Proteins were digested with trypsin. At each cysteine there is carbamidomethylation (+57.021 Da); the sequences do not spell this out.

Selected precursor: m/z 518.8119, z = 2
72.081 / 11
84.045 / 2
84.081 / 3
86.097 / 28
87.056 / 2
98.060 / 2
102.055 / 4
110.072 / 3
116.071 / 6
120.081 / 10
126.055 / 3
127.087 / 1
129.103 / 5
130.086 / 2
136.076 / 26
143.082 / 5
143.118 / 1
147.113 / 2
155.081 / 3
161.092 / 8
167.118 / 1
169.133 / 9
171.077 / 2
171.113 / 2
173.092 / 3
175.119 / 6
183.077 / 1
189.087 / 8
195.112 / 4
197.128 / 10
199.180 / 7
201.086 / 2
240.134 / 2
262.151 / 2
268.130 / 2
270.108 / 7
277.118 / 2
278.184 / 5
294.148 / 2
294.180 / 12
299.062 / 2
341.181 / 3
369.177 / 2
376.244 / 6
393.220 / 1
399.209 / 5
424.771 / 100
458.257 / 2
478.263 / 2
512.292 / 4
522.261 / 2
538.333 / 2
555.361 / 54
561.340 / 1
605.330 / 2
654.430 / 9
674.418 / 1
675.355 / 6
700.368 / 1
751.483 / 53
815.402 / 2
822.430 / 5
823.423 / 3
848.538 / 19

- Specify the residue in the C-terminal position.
  Arginine (R).

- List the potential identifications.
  {"STPPVPGLLR": "near certain, 99%"}

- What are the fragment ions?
  175.119 y1 | 555.361 y5 | 278.184 y5(2+) | 654.430 y6 | 751.483 y7 | 376.244 y7(2+) | 848.538 y8 | 424.771 y8(2+) | 189.087 b2 | 538.333 y5-NH3 | 171.077 b2-H2O | 268.130 b3-H2O | 161.092 a2 | 127.087 int. PG-CO | 143.118 int. GL-CO | 155.081 int. PG | 167.118 int. PP-CO | 169.133 int. PV-CO | 171.113 int. GL | 195.112 int. PP | 197.128 int. PV | 294.180 int. PPV | 561.340 int. PPVPGL | 72.081 Imm-V | 86.097 Imm-L/I

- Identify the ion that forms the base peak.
  At m/z 424.771: y8(2+), corresponding to the last 8 residues (PPVPGLLR), charge 2+.